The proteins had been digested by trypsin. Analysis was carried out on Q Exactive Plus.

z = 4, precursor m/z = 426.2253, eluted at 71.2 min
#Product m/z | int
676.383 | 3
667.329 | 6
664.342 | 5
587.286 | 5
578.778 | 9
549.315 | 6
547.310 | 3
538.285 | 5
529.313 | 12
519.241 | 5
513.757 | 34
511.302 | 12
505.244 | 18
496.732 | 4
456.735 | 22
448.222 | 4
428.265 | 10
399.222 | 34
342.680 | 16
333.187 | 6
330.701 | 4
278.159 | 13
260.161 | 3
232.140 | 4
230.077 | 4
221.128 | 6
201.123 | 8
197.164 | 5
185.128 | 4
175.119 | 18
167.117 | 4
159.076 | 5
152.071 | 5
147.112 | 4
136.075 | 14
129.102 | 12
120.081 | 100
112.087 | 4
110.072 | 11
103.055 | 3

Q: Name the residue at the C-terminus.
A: Arginine, i.e. R.

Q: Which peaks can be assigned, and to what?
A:
- 175.12: y1
- 278.16: y4 2+
- 342.68: y5 2+
- 399.22: y6 2+
- 456.74: y7 2+
- 513.76: y8 2+
- 587.29: y9 2+
- 428.27: b3
- 529.31: b4
- 676.38: b5
- 538.29: y4-NH3
- 667.33: y5-NH3
- 448.22: y7-NH3 2+
- 505.24: y8-NH3 2+
- 578.78: y9-NH3 2+
- 511.30: b4-H2O
- 230.08: ND internal
- 110.07: immonium H
- 112.09: immonium R-NH3
- 120.08: immonium F

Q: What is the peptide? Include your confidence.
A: KWITFNDIESHRR
ID confidence: 0.99

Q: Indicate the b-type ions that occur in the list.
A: b3, b4 and b5.

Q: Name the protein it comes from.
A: AAEL003110-PA (AaeL_AAEL003110, Q17GD7), residues 774 to 786.

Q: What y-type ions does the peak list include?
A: y1, y4, y5, y6, y7, y8 and y9.